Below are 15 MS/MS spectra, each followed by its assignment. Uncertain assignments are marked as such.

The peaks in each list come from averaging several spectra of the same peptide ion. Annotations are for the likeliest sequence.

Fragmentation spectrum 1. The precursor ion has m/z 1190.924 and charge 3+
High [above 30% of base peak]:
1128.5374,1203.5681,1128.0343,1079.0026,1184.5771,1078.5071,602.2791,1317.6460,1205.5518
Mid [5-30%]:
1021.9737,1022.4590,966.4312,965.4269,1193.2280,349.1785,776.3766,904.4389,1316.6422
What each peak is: 349.1785 y(3), 776.3766 y(8), 904.4389 y(9), 1203.5681 y(12), 602.2791 y(12)²⁺, 1316.6422 y(13), 965.4269 b(18)²⁺, 1021.9737 b(19)²⁺, 1078.5071 b(20)²⁺, 1128.0343 b(21)²⁺, 1184.5771 b(22)²⁺, 1022.4590 b(19)²⁺ iso1, 1079.0026 b(20)²⁺ iso1, 1128.5374 b(21)²⁺ iso1
Proposed sequence: AVDDSMINEYAGHNDAILLIVIPAMQAADVASSR, 60%

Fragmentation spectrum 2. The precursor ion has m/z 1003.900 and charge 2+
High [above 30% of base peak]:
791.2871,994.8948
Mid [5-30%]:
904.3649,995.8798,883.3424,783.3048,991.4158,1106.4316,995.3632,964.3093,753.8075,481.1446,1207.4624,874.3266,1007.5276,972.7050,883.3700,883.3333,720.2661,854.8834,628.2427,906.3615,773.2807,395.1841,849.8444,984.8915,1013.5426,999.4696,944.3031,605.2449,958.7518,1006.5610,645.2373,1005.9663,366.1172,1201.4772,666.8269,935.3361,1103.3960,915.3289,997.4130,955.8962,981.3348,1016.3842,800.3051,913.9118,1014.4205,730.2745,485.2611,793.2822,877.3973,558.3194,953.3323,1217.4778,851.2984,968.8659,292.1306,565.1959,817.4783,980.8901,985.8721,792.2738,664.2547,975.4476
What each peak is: 565.1959 y(4), 791.2871 y(6), 904.3649 y(7), 991.4158 y(8), 1106.4316 y(9), 1207.4624 y(10), 874.3266 y(14)²⁺, 800.3051 b(7), 1016.3842 b(9), 1103.3960 b(10), 773.2807 y(6)-H2O, 883.3424 b(8)-H2O, 994.8948 precursor-H2O²⁺, 995.3632 precursor-NH3²⁺, 481.1446 int SYDD, 995.8798 precursor-NH3²⁺ iso1
Proposed sequence: ATSYDDFTN[+0.9840]SLPEN[+0.9840]DC[+57.0215]R, 90%

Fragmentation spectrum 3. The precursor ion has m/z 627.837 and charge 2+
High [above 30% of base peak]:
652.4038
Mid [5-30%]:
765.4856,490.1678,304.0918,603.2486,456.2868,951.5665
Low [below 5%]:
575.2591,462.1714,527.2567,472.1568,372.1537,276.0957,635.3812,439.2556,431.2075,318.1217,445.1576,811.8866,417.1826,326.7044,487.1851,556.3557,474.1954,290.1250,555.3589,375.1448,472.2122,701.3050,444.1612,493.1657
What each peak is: 456.2868 y(4), 555.3589 y(5), 652.4038 y(6), 326.7044 y(6)²⁺, 765.4856 y(7), 951.5665 y(8), 304.0918 b(3), 490.1678 b(4), 603.2486 b(5), 439.2556 y(4)-NH3, 635.3812 y(6)-NH3, 472.1568 b(4)-H2O, 276.0957 a(3), 462.1714 a(4), 575.2591 a(5), 290.1250 int MW-CO, 318.1217 int MW, 375.1448 int GMW, 431.2075 int MWI
Proposed sequence: DGMWIPVPALR, 99%

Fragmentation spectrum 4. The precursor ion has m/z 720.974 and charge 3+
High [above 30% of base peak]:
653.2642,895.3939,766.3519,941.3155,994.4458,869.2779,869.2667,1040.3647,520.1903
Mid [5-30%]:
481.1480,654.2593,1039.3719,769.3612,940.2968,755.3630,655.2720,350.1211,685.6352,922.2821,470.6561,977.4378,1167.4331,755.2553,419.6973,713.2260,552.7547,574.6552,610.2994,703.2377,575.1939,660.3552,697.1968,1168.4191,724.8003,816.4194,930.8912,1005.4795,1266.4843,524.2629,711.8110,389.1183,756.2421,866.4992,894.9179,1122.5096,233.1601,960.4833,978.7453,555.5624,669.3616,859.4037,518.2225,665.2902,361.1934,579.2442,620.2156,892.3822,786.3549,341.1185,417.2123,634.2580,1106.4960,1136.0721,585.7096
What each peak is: 653.2642 y(6), 766.3519 y(7), 895.3939 y(8), 994.4458 y(9), 1122.5096 y(10), 389.1183 b(4), 869.2779 b(8), 940.2968 b(9), 1039.3719 b(10), 1167.4331 b(11), 1266.4843 b(12), 977.4378 y(9)-NH3, 552.7547 y(10)-H2O²⁺, 922.2821 b(9)-H2O, 481.1480 int DSYD, 654.2593 y(6) iso1, 655.2720 y(6) iso2, 1040.3647 b(10) iso1, 1168.4191 b(11) iso1
Proposed sequence: DADSDSYDAVQVELGC[+57.0215]TMGK, 90%

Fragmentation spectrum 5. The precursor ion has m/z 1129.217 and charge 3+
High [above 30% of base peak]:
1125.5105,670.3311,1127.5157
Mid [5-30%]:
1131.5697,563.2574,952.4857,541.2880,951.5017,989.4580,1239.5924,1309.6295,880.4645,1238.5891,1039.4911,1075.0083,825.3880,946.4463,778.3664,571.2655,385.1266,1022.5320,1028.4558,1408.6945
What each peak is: 778.3664 y(8), 1028.4558 y(10), 1125.5105 y(11), 563.2574 y(11)²⁺, 1238.5891 y(12), 1309.6295 y(13), 1408.6945 y(14), 946.4463 y(19)²⁺, 541.2880 b(6), 670.3311 b(7), 880.4645 b(9), 951.5017 b(10), 1022.5320 b(11), 385.1266 int GPDD, 1239.5924 y(12) iso1
Proposed sequence: ALVDAAEPLAADEEVGPDDVVALPYSSGTTGMPK, 90%

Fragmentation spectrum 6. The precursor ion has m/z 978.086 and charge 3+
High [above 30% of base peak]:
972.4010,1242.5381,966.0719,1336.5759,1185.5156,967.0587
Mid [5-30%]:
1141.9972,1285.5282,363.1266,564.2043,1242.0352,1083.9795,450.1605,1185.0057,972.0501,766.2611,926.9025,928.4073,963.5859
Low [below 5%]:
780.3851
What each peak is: 926.9025 y(16)²⁺, 1083.9795 y(19)²⁺, 1185.0057 y(21)²⁺, 1242.0352 y(22)²⁺, 1285.5282 y(23)²⁺, 363.1266 b(3), 450.1605 b(4), 564.2043 b(5), 766.2611 b(7), 972.0501 precursor-H2O³⁺, 972.4010 precursor-NH3³⁺, 1185.5156 y(21)²⁺ iso1, 1242.5381 y(22)²⁺ iso1
Proposed sequence: C[+57.0215]TTSNSDSQVEDTFELDHSGDELFAK, 60%

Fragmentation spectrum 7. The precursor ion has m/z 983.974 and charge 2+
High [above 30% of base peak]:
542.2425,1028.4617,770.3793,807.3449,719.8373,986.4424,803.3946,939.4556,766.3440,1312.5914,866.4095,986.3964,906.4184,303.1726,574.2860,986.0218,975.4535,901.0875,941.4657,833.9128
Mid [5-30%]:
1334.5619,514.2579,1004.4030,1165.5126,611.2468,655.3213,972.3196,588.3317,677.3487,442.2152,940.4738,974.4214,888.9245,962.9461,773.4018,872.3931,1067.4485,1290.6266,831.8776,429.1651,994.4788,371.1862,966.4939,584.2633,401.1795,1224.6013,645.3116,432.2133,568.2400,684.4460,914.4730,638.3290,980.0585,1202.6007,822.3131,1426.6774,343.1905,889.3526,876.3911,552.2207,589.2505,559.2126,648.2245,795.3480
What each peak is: 303.1726 y(3), 432.2133 y(4), 766.3440 y(7), 1028.4617 y(9), 1165.5126 y(10), 1312.5914 y(11), 833.9128 y(14)²⁺, 429.1651 b(4), 542.2425 b(5), 655.3213 b(6), 939.4556 b(8), 888.9245 y(15)-H2O²⁺, 514.2579 a(5), 975.4535 precursor-NH3²⁺, 940.4738 b(8) iso1
Proposed sequence: DGQQIIFHYVGYNEAGR, 99%

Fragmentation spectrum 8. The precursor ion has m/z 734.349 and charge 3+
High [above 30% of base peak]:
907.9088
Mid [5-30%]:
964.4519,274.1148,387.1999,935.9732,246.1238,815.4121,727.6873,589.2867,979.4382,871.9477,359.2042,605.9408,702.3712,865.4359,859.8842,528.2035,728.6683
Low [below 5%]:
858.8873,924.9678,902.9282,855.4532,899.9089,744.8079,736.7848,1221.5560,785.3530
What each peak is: 589.2867 y(5), 702.3712 y(6), 865.4359 y(7), 907.9088 y(15)²⁺, 964.4519 y(16)²⁺, 274.1148 b(2), 387.1999 b(3), 785.3530 b(6), 246.1238 a(2), 359.2042 a(3), 728.6683 precursor-NH3³⁺, 528.2035 int PWDE
Proposed sequence: C[+57.0215]LIPWDEHDGLYLAEVDR, 90%

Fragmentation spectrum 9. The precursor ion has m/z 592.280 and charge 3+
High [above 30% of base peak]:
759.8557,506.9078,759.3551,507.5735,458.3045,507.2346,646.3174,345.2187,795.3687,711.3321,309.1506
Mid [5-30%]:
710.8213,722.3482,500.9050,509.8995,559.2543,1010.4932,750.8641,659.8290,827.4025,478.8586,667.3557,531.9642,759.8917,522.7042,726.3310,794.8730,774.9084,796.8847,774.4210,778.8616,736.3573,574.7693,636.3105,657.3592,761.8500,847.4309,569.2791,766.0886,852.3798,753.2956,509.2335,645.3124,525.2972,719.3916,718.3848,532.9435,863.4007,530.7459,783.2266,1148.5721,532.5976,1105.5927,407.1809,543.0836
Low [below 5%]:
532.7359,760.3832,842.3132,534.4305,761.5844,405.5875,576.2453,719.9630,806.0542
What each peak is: 345.2187 y(3), 458.3045 y(4), 718.3848 y(6), 847.4309 y(7), 1010.4932 y(8), 645.3124 y(11)²⁺, 710.8213 y(12)²⁺, 759.3551 y(13)²⁺, 794.8730 y(14)²⁺, 852.3798 y(15)²⁺, 636.3105 y(11)-H2O²⁺, 711.3321 y(12)²⁺ iso1, 759.8557 y(13)²⁺ iso1, 795.3687 y(14)²⁺ iso1
Proposed sequence: ADAPMAAHYEEMLVAR, 99%

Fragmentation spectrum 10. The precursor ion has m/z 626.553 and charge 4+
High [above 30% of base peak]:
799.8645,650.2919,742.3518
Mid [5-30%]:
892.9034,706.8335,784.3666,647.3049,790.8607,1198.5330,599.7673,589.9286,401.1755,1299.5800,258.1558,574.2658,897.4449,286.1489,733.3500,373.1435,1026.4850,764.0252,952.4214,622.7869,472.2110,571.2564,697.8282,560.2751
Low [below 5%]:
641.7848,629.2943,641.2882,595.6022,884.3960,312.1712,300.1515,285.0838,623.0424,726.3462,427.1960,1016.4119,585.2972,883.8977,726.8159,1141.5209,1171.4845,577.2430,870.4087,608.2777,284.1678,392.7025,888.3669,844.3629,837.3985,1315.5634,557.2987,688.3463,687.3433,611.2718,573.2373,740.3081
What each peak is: 284.1678 y(2), 560.2751 y(4), 647.3049 y(5), 784.3666 y(6), 897.4449 y(7), 1026.4850 y(8), 1141.5209 y(9), 571.2564 y(9)²⁺, 1198.5330 y(10), 599.7673 y(10)²⁺, 1299.5800 y(11), 650.2919 y(11)²⁺, 706.8335 y(12)²⁺, 742.3518 y(13)²⁺, 799.8645 y(14)²⁺, 892.9034 y(15)²⁺, 595.6022 y(15)³⁺, 629.2943 y(5)-H2O, 641.2882 y(11)-H2O²⁺, 641.7848 y(11)-NH3²⁺, 697.8282 y(12)-H2O²⁺, 733.3500 y(13)-H2O²⁺, 790.8607 y(14)-H2O²⁺, 883.8977 y(15)-H2O²⁺, 884.3960 y(15)-NH3²⁺, 258.1558 int VW-CO, 286.1489 int VW, 300.1515 int DAL, 373.1435 int WDA, 401.1755 int VWD, 472.2110 int VWDA
Proposed sequence: ADFSAKVWDALTGDELHSFEHK, 99%

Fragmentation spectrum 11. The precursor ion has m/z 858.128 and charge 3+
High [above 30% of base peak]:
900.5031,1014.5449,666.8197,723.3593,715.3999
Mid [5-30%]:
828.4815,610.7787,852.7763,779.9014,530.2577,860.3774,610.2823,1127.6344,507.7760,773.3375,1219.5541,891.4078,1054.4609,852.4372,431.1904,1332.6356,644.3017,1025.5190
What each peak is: 900.5031 y(8), 1014.5449 y(9), 507.7760 y(9)²⁺, 1127.6344 y(10), 431.1904 b(4), 530.2577 b(5), 644.3017 b(6), 773.3375 b(7), 860.3774 b(8), 1219.5541 b(11), 1332.6356 b(12), 852.4372 precursor-NH3³⁺, 852.7763 precursor-NH3³⁺ iso1
Proposed sequence: ALMDVNESPVYLLLNPTINLSQK, 90%

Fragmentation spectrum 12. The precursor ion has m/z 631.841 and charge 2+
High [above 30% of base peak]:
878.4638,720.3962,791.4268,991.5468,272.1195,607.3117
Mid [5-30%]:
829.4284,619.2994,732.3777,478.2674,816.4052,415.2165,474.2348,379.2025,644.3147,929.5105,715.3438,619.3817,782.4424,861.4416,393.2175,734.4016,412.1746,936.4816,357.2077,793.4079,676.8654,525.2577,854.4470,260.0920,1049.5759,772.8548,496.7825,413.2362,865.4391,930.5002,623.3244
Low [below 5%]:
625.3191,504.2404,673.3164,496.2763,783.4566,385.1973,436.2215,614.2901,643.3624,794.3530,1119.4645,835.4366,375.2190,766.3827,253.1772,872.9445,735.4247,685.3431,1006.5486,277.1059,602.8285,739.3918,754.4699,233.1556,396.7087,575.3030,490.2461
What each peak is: 379.2025 y(3), 478.2674 y(4), 607.3117 y(5), 720.3962 y(6), 791.4268 y(7), 878.4638 y(8), 991.5468 y(9), 496.2763 y(9)²⁺, 272.1195 b(3), 385.1973 b(4), 861.4416 y(8)-NH3, 525.2577 b(6)-H2O, 357.2077 a(4), 623.3244 precursor-NH3²⁺, 413.2362 int AIEV, 496.7825 y(9)²⁺ iso1
Proposed sequence: DGVLSAIEVGFR, 99%

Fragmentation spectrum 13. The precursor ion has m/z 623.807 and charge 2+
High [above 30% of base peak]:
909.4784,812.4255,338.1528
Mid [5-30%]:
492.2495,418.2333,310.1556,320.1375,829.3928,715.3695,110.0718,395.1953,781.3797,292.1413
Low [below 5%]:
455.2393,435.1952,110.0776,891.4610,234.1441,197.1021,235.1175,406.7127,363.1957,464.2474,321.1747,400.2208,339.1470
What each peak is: 234.1441 y(2), 321.1747 y(3), 418.2333 y(4), 715.3695 y(7), 812.4255 y(8), 406.7127 y(8)²⁺, 909.4784 y(9), 455.2393 y(9)²⁺, 338.1528 b(3), 435.1952 b(4), 829.3928 b(8), 400.2208 y(4)-H2O, 891.4610 y(9)-H2O, 320.1375 b(3)-H2O, 310.1556 a(3), 235.1175 int HP, 395.1953 int PPAE, 492.2495 int PPPAE, 110.0718 immonium H
Proposed sequence: [+42.0106]-ASHPPPAEPSSK, 99%

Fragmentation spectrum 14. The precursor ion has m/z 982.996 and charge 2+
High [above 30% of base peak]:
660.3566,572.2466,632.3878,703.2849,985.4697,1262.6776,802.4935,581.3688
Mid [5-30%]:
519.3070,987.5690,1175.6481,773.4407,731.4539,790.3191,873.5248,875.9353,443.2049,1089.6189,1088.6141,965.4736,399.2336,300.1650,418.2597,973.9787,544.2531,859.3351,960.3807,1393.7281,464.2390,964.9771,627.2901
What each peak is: 418.2597 y(4), 519.3070 y(5), 632.3878 y(6), 731.4539 y(7), 802.4935 y(8), 873.5248 y(9), 987.5690 y(10), 1088.6141 y(11), 1175.6481 y(12), 1262.6776 y(13), 1393.7281 y(14), 875.9353 y(17)²⁺, 443.2049 b(4), 572.2466 b(5), 703.2849 b(6), 790.3191 b(7), 859.3351 b(8)-H2O, 960.3807 b(9)-H2O, 544.2531 a(5), 973.9787 precursor-H2O²⁺, 1089.6189 y(11) iso1
Proposed sequence: DVIDEMSSTNAAVLTSALK, 99%

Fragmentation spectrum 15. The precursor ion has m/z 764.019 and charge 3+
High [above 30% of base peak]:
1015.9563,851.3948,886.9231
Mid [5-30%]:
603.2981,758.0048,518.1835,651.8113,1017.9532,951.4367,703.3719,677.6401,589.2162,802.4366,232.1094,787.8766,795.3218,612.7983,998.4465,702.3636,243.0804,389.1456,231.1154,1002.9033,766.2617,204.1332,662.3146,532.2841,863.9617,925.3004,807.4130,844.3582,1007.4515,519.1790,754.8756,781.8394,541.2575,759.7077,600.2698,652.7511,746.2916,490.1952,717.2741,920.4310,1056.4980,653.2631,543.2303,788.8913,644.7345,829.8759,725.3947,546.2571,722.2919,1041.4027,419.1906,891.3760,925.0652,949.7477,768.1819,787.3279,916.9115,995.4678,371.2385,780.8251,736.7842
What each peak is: 603.2981 y(5), 702.3636 y(6), 651.8113 y(12)²⁺, 851.3948 y(16)²⁺, 886.9231 y(17)²⁺, 951.4367 y(18)²⁺, 1015.9563 y(19)²⁺, 677.6401 y(19)³⁺, 389.1456 b(3), 518.1835 b(4), 589.2162 b(5), 717.2741 b(7), 543.2303 b(10)²⁺, 844.3582 b(16)²⁺, 1007.4515 y(19)-NH3²⁺, 1056.4980 y(20)-H2O²⁺, 736.7842 b(14)-NH3²⁺, 232.1094 a(2), 490.1952 a(4), 758.0048 precursor-H2O³⁺, 519.1790 b(4) iso1
Proposed sequence: C[+57.0215]VEEAGADRPSMGEVVGEIER, 90%

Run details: Source organism: Zea mays. Fragmentation = CID.